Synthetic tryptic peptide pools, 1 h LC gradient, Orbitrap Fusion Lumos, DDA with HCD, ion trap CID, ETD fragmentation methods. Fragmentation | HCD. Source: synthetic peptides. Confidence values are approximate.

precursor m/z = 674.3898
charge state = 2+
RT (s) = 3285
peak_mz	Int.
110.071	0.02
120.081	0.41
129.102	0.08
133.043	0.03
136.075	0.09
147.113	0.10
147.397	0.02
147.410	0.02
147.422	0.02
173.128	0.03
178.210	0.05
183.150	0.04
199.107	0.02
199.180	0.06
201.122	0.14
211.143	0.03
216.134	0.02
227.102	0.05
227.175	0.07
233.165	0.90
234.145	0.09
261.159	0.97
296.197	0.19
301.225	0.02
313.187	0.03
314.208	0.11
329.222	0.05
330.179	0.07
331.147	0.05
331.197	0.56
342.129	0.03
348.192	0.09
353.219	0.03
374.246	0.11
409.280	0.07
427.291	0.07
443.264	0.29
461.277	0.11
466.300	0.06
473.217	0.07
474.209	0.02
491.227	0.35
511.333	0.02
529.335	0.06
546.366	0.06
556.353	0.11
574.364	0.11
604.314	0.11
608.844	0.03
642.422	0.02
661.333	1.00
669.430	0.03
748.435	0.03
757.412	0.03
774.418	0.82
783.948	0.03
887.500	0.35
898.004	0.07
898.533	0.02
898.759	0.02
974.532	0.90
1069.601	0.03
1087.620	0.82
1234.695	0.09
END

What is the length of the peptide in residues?
12 residues.

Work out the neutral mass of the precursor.
Result 1346.765 Da; calc: (m/z − 1.00728) × 2.

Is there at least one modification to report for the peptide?
Yes. Mods: carbamidomethylation on C9.

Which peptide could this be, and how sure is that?
LFLSLLGLC(cam)PSK (0.99)

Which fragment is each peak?
120.081 F immonium, 129.102 y1-H2O, 133.043 C(cam) immonium, 147.113 y1, 173.128 int(LS-CO), 199.180 int(LL-CO), 201.122 int(LS), 216.134 y2-H2O, 227.175 int(LL), 233.165 a2, 234.145 y2, 261.159 b2, 296.197 int(LSL-H2O), 313.187 y3-H2O, 314.208 int(LSL), 330.179 int(FLS-H2O), 331.147 int(GLC(cam)), 331.197 y3, 348.192 int(FLS), 374.246 b3, 427.291 int(LSLL), 443.264 b4-H2O, 461.277 b4, 473.217 y4-H2O, 491.227 y4, 546.366 a5, 556.353 b5-H2O, 574.364 b5, 604.314 y5, 608.844 y11-H2O 2+, 661.333 y6, 669.430 b6-H2O, 774.418 y7, 887.500 y8, 974.532 y9, 1069.601 y10-H2O, 1087.620 y10, 1234.695 y11

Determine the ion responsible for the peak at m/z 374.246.
m/z 374.246: b3, the first 3 residues (LFL), charge 1+.